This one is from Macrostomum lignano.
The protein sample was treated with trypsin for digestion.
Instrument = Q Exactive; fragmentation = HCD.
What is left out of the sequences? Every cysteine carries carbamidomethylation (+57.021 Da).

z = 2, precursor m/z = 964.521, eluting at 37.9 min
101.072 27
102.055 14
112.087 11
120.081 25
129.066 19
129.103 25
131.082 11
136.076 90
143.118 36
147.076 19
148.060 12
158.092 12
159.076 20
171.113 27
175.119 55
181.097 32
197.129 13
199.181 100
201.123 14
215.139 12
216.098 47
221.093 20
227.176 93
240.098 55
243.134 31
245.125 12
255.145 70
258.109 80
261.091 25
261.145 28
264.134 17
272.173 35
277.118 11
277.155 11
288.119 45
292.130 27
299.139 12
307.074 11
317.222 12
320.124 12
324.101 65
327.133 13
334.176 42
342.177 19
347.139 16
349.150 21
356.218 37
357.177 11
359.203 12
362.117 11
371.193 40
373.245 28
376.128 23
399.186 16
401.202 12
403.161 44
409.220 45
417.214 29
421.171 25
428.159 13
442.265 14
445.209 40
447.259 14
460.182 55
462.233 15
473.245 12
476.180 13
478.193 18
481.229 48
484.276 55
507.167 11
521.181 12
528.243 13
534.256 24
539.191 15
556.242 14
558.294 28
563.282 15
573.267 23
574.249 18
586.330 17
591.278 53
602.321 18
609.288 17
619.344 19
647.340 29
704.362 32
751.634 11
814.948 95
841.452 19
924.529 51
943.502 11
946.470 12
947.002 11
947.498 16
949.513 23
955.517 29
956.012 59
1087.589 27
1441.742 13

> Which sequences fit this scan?
1) GLEGLSQRYPQLINSPR 99%

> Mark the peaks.
101.072 immonium Q | 102.055 immonium E | 112.087 immonium R-NH3 | 136.076 immonium Y | 143.118 a2 | 158.092 y1-NH3 | 171.113 b2 | 175.119 y1 | 255.145 y2-NH3 | 272.173 y2 | 342.177 y3-NH3 | 357.177 b4 | 359.203 y3 | 473.245 y4 | 586.330 y5 | 814.948 y14²⁺ | 841.452 b8 | 924.529 y8 | 955.517 p-H2O²⁺ | 956.012 p-NH3²⁺ | 1087.589 y9 | 1441.742 y12-NH3

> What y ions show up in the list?
y1, y2, y3, y4, y5, y8, y9 and y14.

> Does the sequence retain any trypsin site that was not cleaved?
Missed cleavage count: 1; located after R8.